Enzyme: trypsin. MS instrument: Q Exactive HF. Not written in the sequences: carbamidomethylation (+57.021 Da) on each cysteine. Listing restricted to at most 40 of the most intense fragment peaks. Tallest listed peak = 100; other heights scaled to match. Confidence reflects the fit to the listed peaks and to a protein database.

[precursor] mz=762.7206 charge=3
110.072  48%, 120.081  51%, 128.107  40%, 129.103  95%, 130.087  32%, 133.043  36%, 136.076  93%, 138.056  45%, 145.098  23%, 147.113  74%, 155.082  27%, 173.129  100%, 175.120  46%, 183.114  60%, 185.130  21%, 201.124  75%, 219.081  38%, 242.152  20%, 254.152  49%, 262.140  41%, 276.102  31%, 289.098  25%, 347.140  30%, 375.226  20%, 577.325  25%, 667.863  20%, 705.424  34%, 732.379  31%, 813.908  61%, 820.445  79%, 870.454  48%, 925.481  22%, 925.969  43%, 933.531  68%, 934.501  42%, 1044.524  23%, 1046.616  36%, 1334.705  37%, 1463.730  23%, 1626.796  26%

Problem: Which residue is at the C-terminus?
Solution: K = lysine.

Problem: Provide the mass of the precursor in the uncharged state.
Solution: First m/z − 1.00728, then × 3: 2285.140 Da.

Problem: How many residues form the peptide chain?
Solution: 19 residues in total.

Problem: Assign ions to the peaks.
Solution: 173.129: a2+, 129.103: y1-H2O+, 136.076: imm Y, 820.445: y7+, 201.124: b2+, 147.113: y1+, 933.531: y8+, 813.908: y13++, 183.114: b2-H2O+, 254.152: b3-H2O+, 870.454: y14++, 925.969: y15-NH3++, 262.140: y2+, 219.081: int. AM[Oxidation], 1334.705: y11+, 133.043: imm C(cam), 1046.616: y9+, 705.424: y6+, 130.087: y1-NH3+, 732.379: y12++, 276.102: int. M[Oxidation]Q, 347.140: int. AM[Oxidation]Q, 1626.796: y13+, 577.325: y5+, 289.098: int. CQ, 925.481: y15-H2O++, 242.152: int. QL, 667.863: y11++, 375.226: y3+

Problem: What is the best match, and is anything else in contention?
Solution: VTAM[Oxidation]QLYECQLIDKTTLDK, 0.99

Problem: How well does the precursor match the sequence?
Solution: Taking 762.7167 as the calculated m/z, the error equals +5.1 ppm.

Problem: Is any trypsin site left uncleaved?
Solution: Yes, 1: after K14.

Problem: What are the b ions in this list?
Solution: b2.